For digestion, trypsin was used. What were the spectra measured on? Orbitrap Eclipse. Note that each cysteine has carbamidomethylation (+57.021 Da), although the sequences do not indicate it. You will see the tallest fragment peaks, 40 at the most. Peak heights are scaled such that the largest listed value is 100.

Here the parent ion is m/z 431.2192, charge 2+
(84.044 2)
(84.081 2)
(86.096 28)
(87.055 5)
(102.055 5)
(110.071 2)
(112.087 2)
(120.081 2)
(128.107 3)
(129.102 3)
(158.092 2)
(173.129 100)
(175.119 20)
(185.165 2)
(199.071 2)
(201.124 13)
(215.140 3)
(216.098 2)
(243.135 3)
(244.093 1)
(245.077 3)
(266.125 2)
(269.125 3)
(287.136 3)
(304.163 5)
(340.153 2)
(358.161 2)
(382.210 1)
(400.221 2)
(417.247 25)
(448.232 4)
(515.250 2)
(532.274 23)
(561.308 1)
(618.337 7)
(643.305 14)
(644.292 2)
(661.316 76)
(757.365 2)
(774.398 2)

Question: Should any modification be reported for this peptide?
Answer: None to report.

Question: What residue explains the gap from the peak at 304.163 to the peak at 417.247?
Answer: With a residue mass of 113.084, leucine or isoleucine (L/I) matches the gap of 113.084.

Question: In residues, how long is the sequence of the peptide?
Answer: Residues: 7.

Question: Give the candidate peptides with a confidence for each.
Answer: {"SLEDLER": 0.99}

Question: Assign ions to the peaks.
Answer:
84.044: imm. E-H2O
86.096: imm. L/I
102.055: imm. E
112.087: imm. R-NH3
158.092: y1-NH3
173.129: a2
175.119: y1
201.124: b2
215.140: internal-LE-CO
243.135: internal-LE
245.077: internal-ED
287.136: y2-NH3
304.163: y2
340.153: internal-LED-H2O
358.161: internal-LED
400.221: y3-NH3
417.247: y3
515.250: y4-NH3
532.274: y4
643.305: y5-H2O
644.292: y5-NH3
661.316: y5
774.398: y6

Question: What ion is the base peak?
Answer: The m/z 173.129 peak is a2, meaning the first 2 residues (SL), charge 1+, minus CO.

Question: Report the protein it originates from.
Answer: SWI2/SNF2 ISWI-like (AT hook) (TGME49_273870, S8F5C2), residues 1224 to 1230; the same sequence is also encoded elsewhere (other genes: 1).

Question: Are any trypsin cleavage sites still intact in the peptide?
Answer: Zero.

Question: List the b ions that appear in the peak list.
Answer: b2.